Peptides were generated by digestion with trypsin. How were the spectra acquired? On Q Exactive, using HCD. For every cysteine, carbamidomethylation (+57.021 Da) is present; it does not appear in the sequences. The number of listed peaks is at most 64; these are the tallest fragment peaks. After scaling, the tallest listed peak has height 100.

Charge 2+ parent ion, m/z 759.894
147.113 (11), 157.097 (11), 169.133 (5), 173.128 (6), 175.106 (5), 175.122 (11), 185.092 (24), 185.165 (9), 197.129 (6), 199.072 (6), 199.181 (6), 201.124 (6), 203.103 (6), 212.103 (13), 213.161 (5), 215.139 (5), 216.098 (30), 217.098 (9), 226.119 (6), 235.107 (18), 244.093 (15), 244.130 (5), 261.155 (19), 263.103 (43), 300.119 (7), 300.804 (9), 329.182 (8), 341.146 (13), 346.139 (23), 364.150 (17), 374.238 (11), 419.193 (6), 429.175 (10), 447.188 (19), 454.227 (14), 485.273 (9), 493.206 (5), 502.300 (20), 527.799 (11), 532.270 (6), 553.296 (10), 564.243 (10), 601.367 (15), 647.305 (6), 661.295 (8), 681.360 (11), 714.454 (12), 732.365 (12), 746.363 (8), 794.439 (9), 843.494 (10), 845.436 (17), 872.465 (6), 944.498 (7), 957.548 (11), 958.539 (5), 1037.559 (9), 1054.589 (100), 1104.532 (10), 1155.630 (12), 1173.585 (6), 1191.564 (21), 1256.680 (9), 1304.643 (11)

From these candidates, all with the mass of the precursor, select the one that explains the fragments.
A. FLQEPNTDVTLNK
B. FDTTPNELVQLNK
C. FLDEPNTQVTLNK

FDTTPNELVQLNK, listed as B. Tally of matched b and y ions: 3 for A, 14 for B and 3 for C.

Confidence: near certain
Identified fragments: 1054.589 -> y9, 263.103 -> b2, 185.092 -> internal-TT-18, 346.139 -> b3-18, 502.300 -> y4, 447.188 -> b4-18, 261.155 -> y2, 235.107 -> a2, 364.150 -> b3, 244.093 -> internal-NE, 601.367 -> y5, 454.227 -> internal-PNEL, 341.146 -> internal-PNE, 212.103 -> internal-PN, 1155.630 -> y10, 714.454 -> y6, 681.360 -> internal-PNELVQ, 374.238 -> y3, 527.799 -> y9^2+, 957.548 -> y8, 147.113 -> y1, 843.494 -> y7, 553.296 -> internal-PNELV, 1037.559 -> y9-17, 485.273 -> y4-17, 1256.680 -> y11, 185.165 -> internal-LV-28, 203.103 -> internal-TT, 244.130 -> y2-17, 213.161 -> internal-LV
Probably co-isolated: SQLSCVVVDDIER (2+), giving 216.098 -> b2, 329.182 -> b3, 532.270 -> y4, 746.363 -> y6, 845.436 -> y7, 1104.532 -> y9, 1191.564 -> y10